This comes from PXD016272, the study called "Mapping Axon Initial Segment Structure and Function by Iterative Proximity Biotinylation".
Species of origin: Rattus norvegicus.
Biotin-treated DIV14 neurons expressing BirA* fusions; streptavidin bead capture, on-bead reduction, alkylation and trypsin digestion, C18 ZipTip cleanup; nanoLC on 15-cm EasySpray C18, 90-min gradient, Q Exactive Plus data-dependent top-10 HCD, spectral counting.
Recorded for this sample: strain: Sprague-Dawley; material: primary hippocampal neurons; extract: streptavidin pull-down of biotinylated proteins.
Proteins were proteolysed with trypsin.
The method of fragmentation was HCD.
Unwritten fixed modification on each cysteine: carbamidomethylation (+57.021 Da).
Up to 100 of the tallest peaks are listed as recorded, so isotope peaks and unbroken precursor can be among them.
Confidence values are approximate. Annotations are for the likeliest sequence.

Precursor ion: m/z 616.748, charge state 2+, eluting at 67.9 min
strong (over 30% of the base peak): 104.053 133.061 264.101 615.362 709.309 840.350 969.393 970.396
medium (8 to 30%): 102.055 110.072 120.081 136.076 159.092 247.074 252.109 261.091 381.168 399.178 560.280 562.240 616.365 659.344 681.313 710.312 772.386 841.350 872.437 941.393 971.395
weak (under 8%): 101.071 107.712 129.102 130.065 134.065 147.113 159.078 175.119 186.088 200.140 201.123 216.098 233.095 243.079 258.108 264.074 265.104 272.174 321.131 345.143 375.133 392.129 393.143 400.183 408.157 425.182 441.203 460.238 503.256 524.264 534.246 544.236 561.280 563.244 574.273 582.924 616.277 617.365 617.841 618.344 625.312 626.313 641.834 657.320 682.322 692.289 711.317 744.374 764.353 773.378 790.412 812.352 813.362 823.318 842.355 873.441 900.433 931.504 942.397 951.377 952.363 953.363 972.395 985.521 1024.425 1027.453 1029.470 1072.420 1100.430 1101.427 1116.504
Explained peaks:
133.061,y1
264.101,y2
393.143,y3
252.109,b2
399.178,b3
562.240,b4
709.309,b5
840.350,b6
969.393,b7
1100.430,b8
247.074,y2-NH3
375.133,y3-H2O
381.168,b3-H2O
544.236,b4-H2O
692.289,b5-NH3
823.318,b6-NH3
951.377,b7-H2O
952.363,b7-NH3
534.246,a4
681.313,a5
812.352,a6
941.393,a7
233.095,internal-ME-CO
243.079,internal-ME-H2O
261.091,internal-ME
392.129,internal-MEM
408.157,internal-FME
425.182,internal-NFY
102.055,immonium E
104.053,immonium M
110.072,immonium H
120.081,immonium F
136.076,immonium Y
134.065,y1 13C
265.104,y2 13C
400.183,b3 13C
563.244,b4 13C
682.322,a5 13C
710.312,b5 13C
711.317,b5 13C2
813.362,a6 13C
841.350,b6 13C
842.355,b6 13C2
942.397,a7 13C
953.363,b7-NH3 13C
970.396,b7 13C
971.395,b7 13C2
972.395,b7 13C3
1101.427,b8 13C
Peptide: HNFYFMEMN
Match probability: 0.99
Chemical formula: C56H73N13O15S2
Calculated monoisotopic mass: 1231.4791 Da
Share of listed intensity explained: 74%
Protein match: Methylcrotonoyl-CoA carboxylase subunit alpha, mitochondrial (Mccc1, Q5I0C3)
Protein's organism: Rattus norvegicus
Termini: one end was not made by the enzyme
Residues whose order the peaks leave open: H1-N2